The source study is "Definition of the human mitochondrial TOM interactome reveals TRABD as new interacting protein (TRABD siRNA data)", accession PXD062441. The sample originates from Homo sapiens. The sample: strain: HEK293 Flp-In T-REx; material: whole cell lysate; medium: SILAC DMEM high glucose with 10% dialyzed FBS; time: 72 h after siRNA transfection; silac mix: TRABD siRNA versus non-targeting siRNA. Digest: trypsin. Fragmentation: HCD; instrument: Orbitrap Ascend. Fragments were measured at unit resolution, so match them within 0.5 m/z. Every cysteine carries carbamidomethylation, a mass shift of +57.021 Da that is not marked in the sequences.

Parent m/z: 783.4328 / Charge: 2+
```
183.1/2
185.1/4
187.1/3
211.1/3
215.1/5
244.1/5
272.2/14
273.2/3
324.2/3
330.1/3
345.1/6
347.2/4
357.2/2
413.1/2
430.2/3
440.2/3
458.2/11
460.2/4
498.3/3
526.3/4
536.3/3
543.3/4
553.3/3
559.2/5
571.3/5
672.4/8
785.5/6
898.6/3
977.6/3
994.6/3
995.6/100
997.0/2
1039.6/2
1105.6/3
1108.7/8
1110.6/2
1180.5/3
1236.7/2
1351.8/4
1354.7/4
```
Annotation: 185.1 = y1, 460.2 = y3, 559.2 = y4, 672.4 = y5, 785.5 = y6, 898.6 = y7, 995.6 = y8, 498.3 = y8^2+, 1108.7 = y9, 1236.7 = y10, 1351.8 = y11, 215.1 = b2, 330.1 = b3, 458.2 = b4, 571.3 = b5, 977.6 = y8-H2O, 440.2 = b4-H2O, 553.3 = b5-H2O, 187.1 = a2, 430.2 = a4, 543.3 = a5
Likeliest peptide: LTDQLPLIIVCDR[Label:13C(6)15N(4)] (99%)
Modifications: a heavy SILAC label on R13; Chemical formula: C62[13C]6H118N14[15N]4O21S; Monoisotopic mass: 1564.8522 Da; Precursor mass error: -0.8 ppm; Cleavages seen: 10 of 12; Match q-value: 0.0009; Observed mass: 1564.851 Da; Stretches of unproven order: L1-T2, C11-D12